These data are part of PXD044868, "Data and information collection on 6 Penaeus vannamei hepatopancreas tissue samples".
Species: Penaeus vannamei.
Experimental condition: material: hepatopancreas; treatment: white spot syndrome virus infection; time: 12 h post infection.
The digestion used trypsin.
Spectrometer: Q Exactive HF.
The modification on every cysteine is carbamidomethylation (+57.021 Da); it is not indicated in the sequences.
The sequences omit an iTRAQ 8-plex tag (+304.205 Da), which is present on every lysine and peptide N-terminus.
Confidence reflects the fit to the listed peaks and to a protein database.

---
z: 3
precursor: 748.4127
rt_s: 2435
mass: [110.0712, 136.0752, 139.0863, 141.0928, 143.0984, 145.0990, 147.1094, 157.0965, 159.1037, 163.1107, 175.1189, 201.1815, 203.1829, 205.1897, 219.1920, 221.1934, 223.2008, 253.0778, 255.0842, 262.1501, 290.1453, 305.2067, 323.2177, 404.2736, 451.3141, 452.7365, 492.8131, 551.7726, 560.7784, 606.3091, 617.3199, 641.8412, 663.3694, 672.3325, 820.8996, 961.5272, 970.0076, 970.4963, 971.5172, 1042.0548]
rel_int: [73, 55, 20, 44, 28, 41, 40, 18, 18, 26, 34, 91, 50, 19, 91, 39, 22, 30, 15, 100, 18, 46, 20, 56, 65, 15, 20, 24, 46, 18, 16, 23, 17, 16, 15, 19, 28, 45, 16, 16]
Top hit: WDKEDSILVTADSR
Estimated probability: 0.90
Mods: only the fixed ones
Chemical formula: C84[13C]14H159N25[15N]2O32
Calculated mass: 2242.2055 Da
Precursor mass error: +4.8 ppm
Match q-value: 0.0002
Neutral mass: 2242.216 Da
Order not fixed by the main ion series: W1-D2, K3-D5, S6-D12
Fragment assignments: y1 = 175.1189, y2 = 262.1501, b2 = 606.3091, b5++ = 641.8412, y9 = 961.5272